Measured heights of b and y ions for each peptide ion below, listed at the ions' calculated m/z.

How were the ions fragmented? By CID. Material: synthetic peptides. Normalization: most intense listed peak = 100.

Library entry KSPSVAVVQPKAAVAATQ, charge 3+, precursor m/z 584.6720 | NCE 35
216.134 1 b2
248.124 8 y2
250.147 1 b5++
285.666 1 b6++
313.187 1 b3
319.161 2 y3
335.200 1 b7++
380.222 1 y8++
384.734 2 b8++
390.198 2 y4
400.219 1 b4
428.748 1 y9++
448.764 2 b9++
489.267 1 y5
492.777 1 y10++
497.290 1 b10++
499.287 2 b5
542.311 2 y11++
560.304 1 y6
561.338 1 b11++
570.325 2 b6
596.856 1 b12++
627.364 1 y13++
631.341 1 y7
632.375 2 b13++
669.393 6 b7
681.909 18 b14++
717.427 13 b15++
720.414 1 y15++
752.946 36 b16++
759.436 1 y8
768.461 6 b8
803.470 100 b17++
812.457 3 y17++
856.489 2 y9
896.520 6 b9
984.547 1 y10
993.573 1 b10
1083.616 1 y11
1121.668 1 b11
1192.705 1 b12
1253.721 1 y13
1263.742 1 b13

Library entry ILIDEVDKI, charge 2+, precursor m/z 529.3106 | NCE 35
227.175 36 b2
260.197 4 y2
302.171 1 y5++
340.259 6 b3
375.224 5 y3
416.227 7 y7++
455.286 7 b4
463.763 10 b8++
472.769 3 y8++
474.292 5 y4
584.329 5 b5
603.335 7 y5
683.397 7 b6
718.362 34 y6
798.424 11 b7
831.446 100 y7
926.519 23 b8
944.530 7 y8

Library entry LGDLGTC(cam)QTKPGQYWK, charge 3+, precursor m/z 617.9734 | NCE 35
286.140 12 b3
333.192 1 y2
341.171 1 y5++
389.698 2 y6++
399.224 5 b4
453.745 1 y7++
456.245 2 b5
496.255 1 y3
504.269 1 y8++
537.766 1 b10++
557.293 1 b6
568.298 1 y9++
586.292 1 b11++
624.314 1 y4
648.314 6 y10++
681.336 1 y5
698.838 13 y11++
717.324 1 b7
727.348 100 y12++
760.364 1 b14++
778.388 9 y6
783.890 26 y13++
841.404 44 y14++
845.382 1 b8
853.404 1 b15++
869.914 44 y15++
906.483 1 y7
946.430 2 b9
1007.531 1 y8
1074.525 1 b10
1135.589 1 y9
1295.620 1 y10

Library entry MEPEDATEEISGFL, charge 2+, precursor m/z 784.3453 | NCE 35
261.090 19 b2
279.170 12 y2
336.192 7 y3
358.143 8 b3
423.224 54 y4
487.186 15 b4
536.308 39 y5
602.213 19 b5
665.350 80 y6
673.250 86 b6
794.393 18 y7
895.441 65 y8
903.340 85 b8
966.478 26 y9
1032.383 48 b9
1081.505 22 y10
1145.467 100 b10
1210.547 4 y11
1232.499 22 b11
1289.520 65 b12
1307.600 14 y12
1436.589 6 b13
1436.643 6 y13

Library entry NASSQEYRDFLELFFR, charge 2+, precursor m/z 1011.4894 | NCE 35
322.187 2 y2
360.151 1 b4
469.256 7 y3
488.210 1 b5
526.226 2 b9++
543.785 1 y8++
582.340 57 y4
617.253 4 b6
656.302 4 b11++
703.367 40 y10++
711.382 19 y5
720.823 10 b12++
767.888 10 y11++
777.365 6 b13++
780.316 6 b7
824.466 18 y6
831.917 10 y12++
875.433 15 y13++
918.949 24 y14++
924.434 10 b15++
936.417 35 b8
954.468 38 y15++
971.535 100 y7
1051.444 78 b9
1086.562 33 y8
1198.512 10 b10
1242.663 2 y9
1311.596 14 b11
1405.726 6 y10
1440.639 69 b12
1534.769 2 y11
1553.723 19 b13
1662.828 1 y12
1700.792 13 b14
1749.859 1 y13
1836.891 1 y14
1847.860 22 b15

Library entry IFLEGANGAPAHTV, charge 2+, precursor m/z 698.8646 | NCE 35
219.134 1 y2
261.160 5 b2
326.674 1 y7++
356.193 3 y3
374.244 4 b3
419.214 1 y9++
427.230 1 y4
447.725 1 y10++
503.286 7 b4
512.246 1 y11++
524.283 100 y5
560.308 5 b5
568.788 18 y12++
589.801 2 b12++
595.320 7 y6
631.345 10 b6
640.325 6 b13++
642.323 3 y13++
652.341 13 y7
745.388 6 b7
766.384 14 y8
802.409 3 b8
837.421 5 y9
873.446 58 b9
894.443 20 y10
970.499 1 b10
1023.485 13 y11
1041.536 2 b11
1136.569 9 y12
1178.595 2 b12
1279.643 1 b13
1283.638 1 y13

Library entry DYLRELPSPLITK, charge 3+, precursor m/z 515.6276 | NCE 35
147.113 1 y1
181.126 1 y3++
248.160 1 y2
279.098 7 b2
286.194 3 y5++
339.166 3 b5++
361.245 1 y3
378.237 51 y7++
392.182 1 b3
395.708 100 b6++
434.779 3 y8++
444.235 6 b7++
487.751 11 b8++
499.300 1 y9++
536.277 1 b9++
548.283 1 b4
571.381 10 y5
577.351 2 y10++
592.819 1 b10++
633.893 15 y11++
649.361 2 b11++
658.413 7 y6
677.325 14 b5
699.885 1 b12++
715.424 1 y12++
755.466 78 y7
790.409 35 b6
868.550 1 y8
974.494 1 b8
997.593 1 y9

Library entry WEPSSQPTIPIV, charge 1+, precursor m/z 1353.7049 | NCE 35
413.182 1 b3
441.307 1 y4
500.214 1 b4
542.355 1 y5
587.246 1 b5
639.408 14 y6
715.305 6 b6
767.466 1 y7
812.357 1 b7
854.498 1 y8
913.405 2 b8
1026.489 100 b9
1038.583 26 y10
1123.542 1 b10
1167.626 1 y11
1236.626 12 b11

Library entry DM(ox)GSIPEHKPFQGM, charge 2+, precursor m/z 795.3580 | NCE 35
263.070 10 b2
320.091 10 b3
335.138 4 y3
407.123 13 b4
422.710 1 y7++
442.184 1 b8++
482.207 3 y4
487.232 1 y8++
506.232 2 b9++
520.207 10 b5
535.758 24 y9++
579.260 33 y5
592.300 9 y10++
617.260 3 b6
628.292 4 b11++
635.816 4 y11++
664.327 30 y12++
692.322 13 b12++
707.354 36 y6
720.832 26 b13++
737.844 100 y13++
746.303 14 b7

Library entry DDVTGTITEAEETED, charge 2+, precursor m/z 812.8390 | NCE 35
231.061 1 b2
263.087 1 y2
330.130 32 b3
364.135 5 y3
431.177 59 b4
488.199 10 b5
493.178 7 y4
589.246 37 b6
622.220 19 y5
693.257 25 y6
702.330 100 b7
822.300 1 y7
923.348 53 y8
932.421 51 b9
1003.458 41 b10
1036.432 22 y9
1132.500 27 b11
1137.479 9 y10
1194.501 26 y11
1261.543 4 b12
1295.548 29 y12
1362.591 1 b13
1491.633 1 b14
1509.644 1 y14

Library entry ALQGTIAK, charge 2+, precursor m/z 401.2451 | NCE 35
147.113 1 y1
185.128 29 b2
218.150 1 y2
245.155 1 y5++
309.184 1 y6++
313.187 1 b3
331.234 1 y3
365.727 3 y7++
432.282 1 y4
471.256 1 b5
489.303 1 y5
584.340 1 b6
617.362 100 y6
655.377 1 b7
730.446 1 y7

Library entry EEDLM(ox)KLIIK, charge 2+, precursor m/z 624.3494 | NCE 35
259.092 3 b2
260.197 33 y2
373.281 22 y3
374.119 8 b3
381.251 2 y6++
381.671 2 b6++
437.793 37 y7++
438.213 3 b7++
486.365 30 y4
487.203 8 b4
494.755 2 b8++
495.307 100 y8++
551.297 4 b9++
559.828 57 y9++
614.460 15 y5
634.239 4 b5
761.495 28 y6
762.334 11 b6
874.579 23 y7
875.418 14 b7
988.502 35 b8
989.606 31 y8
1101.586 27 b9
1118.649 2 y9

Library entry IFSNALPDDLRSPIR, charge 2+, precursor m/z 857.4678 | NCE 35
261.160 1 b2
288.203 1 y2
348.192 1 b3
385.256 6 y3
428.754 11 y7++
462.235 1 b4
472.288 12 y4
486.267 1 y8++
533.272 14 b5
534.793 14 y9++
591.336 7 y10++
626.854 8 y11++
628.389 8 y5
646.356 17 b6
665.344 1 b12++
683.875 6 y12++
727.392 16 y13++
741.473 100 y6
743.409 3 b7
770.412 1 b14++
800.926 8 y14++
856.500 1 y7
858.436 1 b8
971.527 1 y8
973.463 12 b9
1068.580 17 y9
1086.547 1 b10
1181.664 2 y10
1242.648 9 b11
1252.701 1 y11
1329.680 4 b12
1366.744 1 y12
1426.733 1 b13
1453.776 1 y13
1539.817 11 b14
1600.844 1 y14

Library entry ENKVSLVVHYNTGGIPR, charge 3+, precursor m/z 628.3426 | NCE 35
175.119 1 y1
193.132 1 y3++
236.132 1 b4++
244.093 1 b2
250.153 1 y5++
272.172 7 y2
336.190 5 b6++
372.188 2 b3
385.256 1 y3
435.258 6 b8++
439.230 3 y8++
442.277 5 y4
471.256 6 b4
499.299 17 y5
503.788 5 b9++
507.759 38 y9++
557.294 26 y10++
558.288 4 b5
585.319 57 b10++
600.346 16 y6
606.828 26 y11++
642.341 1 b11++
663.370 15 y12++
671.372 2 b6
692.865 2 b12++
706.886 100 y13++
714.389 25 y7
749.886 1 b14++
756.420 78 y14++
770.441 3 b7
806.428 4 b15++
820.468 20 y15++
854.954 1 b16++
869.509 4 b8
877.453 34 y8
877.489 34 y16++
1006.568 1 b9
1014.512 8 y9
1113.580 2 y10
1212.648 1 y11
1325.732 1 y12